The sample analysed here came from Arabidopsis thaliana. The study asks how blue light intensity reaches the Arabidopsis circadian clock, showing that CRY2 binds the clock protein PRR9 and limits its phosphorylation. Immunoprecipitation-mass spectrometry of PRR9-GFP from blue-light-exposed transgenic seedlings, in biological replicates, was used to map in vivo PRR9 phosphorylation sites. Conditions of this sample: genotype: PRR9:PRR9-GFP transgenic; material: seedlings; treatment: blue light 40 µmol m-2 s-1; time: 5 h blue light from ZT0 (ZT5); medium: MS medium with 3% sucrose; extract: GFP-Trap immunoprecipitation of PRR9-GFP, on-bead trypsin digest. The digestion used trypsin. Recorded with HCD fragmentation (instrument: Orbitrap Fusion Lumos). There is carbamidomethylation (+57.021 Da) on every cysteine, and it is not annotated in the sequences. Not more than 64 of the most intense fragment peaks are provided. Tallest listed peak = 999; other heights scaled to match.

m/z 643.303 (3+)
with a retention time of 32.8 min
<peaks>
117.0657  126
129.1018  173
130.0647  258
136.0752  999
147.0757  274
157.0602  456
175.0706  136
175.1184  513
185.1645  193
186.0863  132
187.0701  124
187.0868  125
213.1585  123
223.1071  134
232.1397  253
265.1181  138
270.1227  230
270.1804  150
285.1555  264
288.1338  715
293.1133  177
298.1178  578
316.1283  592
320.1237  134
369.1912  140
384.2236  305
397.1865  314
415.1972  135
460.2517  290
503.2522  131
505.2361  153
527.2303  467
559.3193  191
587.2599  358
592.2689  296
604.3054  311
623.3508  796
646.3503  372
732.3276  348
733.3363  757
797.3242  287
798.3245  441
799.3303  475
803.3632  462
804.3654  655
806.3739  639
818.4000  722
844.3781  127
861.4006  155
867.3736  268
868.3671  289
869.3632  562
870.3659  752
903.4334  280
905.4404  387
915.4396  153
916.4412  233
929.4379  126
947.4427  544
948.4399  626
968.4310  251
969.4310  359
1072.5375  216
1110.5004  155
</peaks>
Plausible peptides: no peptide assigned